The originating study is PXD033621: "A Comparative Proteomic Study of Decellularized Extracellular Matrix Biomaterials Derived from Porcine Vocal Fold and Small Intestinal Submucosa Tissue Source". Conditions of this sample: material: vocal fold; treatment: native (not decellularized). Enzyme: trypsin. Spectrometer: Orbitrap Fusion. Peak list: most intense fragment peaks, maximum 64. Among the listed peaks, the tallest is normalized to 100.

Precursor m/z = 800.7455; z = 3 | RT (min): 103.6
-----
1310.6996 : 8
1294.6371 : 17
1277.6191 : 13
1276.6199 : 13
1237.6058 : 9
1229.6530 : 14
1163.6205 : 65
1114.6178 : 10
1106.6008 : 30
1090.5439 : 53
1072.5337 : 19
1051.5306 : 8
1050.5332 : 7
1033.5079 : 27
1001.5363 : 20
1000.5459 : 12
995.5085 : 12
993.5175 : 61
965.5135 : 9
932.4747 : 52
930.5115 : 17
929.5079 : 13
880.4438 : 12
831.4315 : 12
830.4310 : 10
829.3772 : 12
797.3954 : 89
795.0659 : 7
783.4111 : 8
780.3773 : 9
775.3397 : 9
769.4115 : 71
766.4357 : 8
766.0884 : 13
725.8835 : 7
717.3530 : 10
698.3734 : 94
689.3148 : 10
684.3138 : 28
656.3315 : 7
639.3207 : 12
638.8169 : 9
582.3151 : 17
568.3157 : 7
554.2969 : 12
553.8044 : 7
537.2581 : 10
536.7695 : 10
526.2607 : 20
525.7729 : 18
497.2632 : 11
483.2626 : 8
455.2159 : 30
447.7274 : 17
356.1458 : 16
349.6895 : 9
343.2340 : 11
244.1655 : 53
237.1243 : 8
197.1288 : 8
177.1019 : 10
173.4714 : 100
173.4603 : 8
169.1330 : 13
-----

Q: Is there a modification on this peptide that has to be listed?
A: Modifications to report: none.

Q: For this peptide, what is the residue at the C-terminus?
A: Lysine [K].

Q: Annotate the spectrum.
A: 244.17 (y2), 343.23 (y3), 698.37 (y6), 349.69 (y6^2), 769.41 (y7), 932.47 (y8), 1090.54 (y10), 1237.61 (y11), 1294.64 (y12), 684.31 (b6), 797.40 (b7), 447.73 (b8^2), 993.52 (b9), 497.26 (b9^2), 1106.60 (b10), 553.80 (b10^2), 1163.62 (b11), 582.32 (b11^2), 1310.70 (b12), 1072.53 (y10-H2O), 536.77 (y10-H2O^2), 537.26 (y10-NH3^2), 1276.62 (y12-H2O), 1277.62 (y12-NH3), 638.82 (y12-H2O^2), 780.38 (b7-NH3), 725.88 (b14-H2O^2), 795.07 (prec-NH3^3), 169.13 (int. PV-CO), 197.13 (int. PV), 356.15 (int. PEE), 455.22 (int. PEEV), 639.32 (y12-H2O^2 13C)

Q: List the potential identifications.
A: LNDGHFIPVLGFGTYAPEEVPK - confident, 99%

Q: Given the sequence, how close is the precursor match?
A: The m/z calculates to 800.7460, so the error is -0.6 ppm.